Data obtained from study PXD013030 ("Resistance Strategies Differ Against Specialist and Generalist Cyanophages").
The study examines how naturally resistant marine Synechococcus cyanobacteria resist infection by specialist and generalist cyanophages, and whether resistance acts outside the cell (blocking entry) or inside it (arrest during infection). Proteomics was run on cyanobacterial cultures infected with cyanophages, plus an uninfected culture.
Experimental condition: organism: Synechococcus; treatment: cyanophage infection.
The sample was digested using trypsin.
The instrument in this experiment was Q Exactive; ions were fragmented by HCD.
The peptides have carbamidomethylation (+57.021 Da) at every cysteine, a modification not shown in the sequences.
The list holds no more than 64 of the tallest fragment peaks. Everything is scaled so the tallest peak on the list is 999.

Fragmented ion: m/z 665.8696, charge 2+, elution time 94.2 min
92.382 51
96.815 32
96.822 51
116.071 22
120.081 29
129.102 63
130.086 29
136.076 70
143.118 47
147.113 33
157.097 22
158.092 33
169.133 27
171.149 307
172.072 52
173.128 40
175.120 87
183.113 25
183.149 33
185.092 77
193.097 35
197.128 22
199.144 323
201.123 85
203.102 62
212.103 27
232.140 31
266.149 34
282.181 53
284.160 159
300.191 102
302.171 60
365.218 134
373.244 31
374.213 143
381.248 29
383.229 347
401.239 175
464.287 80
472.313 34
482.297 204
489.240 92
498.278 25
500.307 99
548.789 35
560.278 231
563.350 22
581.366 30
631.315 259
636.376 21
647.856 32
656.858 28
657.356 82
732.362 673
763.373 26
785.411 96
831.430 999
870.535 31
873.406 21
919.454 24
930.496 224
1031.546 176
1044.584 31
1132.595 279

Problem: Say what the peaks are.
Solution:
- y_1, 175.120
- y_2, 232.140
- y_4, 374.213
- y_5, 489.240
- y_6, 560.278
- y_7, 631.315
- y_8, 732.362
- y_9, 831.430
- y_10, 930.496
- y_11, 1031.546
- y_12, 1132.595
- b_2, 199.144
- b_3, 300.191
- b_4, 401.239
- b_5, 500.307
- y_1-NH3, 158.092
- b_3-H2O, 282.181
- b_4-H2O, 383.229
- b_5-H2O, 482.297
- b_6-H2O, 581.366
- a_2, 171.149
- a_4, 373.244
- a_5, 472.313
- precursor-H2O 2+, 656.858
- precursor-NH3 2+, 657.356
- VT-CO internal, 173.128
- VT-H2O internal, 183.113
- TT-H2O internal, 185.092
- VT internal, 201.123
- TT internal, 203.102
- VTT-H2O internal, 284.160
- VTT internal, 302.171

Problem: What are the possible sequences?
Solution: {"VVTTVVTAADAAGR": "99%"}

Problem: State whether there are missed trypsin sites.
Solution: No site was missed.

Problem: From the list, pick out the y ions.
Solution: y1, y2, y4, y5, y6, y7, y8, y9, y10, y11 and y12.